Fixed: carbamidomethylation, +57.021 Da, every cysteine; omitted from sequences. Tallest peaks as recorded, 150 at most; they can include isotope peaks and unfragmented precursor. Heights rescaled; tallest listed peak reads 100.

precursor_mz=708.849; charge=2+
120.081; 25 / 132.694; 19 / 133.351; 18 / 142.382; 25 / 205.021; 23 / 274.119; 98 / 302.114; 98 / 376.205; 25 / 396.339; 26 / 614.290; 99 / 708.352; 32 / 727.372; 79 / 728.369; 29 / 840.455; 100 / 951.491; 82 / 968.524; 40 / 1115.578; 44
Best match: DWFQLLHENSK 0.99
Modifications: none
Theoretical neutral mass: 1415.6834 Da
Matched intensity: 81%
Backbone bonds with an ion: 5 of 10
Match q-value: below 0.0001
Source protein: Testican-2 (SPOCK2, Q92563)
Neutral mass: 1415.683 Da
Ions assigned: 120.081 = imm. F, 274.119 = a2, 302.114 = b2, 614.290 = y5, 727.372 = y6, 728.369 = y6 13C, 840.455 = y7, 951.491 = y8-NH3, 968.524 = y8, 1115.578 = y9

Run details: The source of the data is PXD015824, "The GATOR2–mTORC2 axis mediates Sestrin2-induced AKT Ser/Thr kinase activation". The sample originates from Homo sapiens. Sample details: strain: HepG2; material: cell lysate; extract: anti-Flag pull-down; time: 24 h after adenovirus. The digestion used trypsin. The spectra come from Orbitrap Fusion, and fragmentation was by HCD.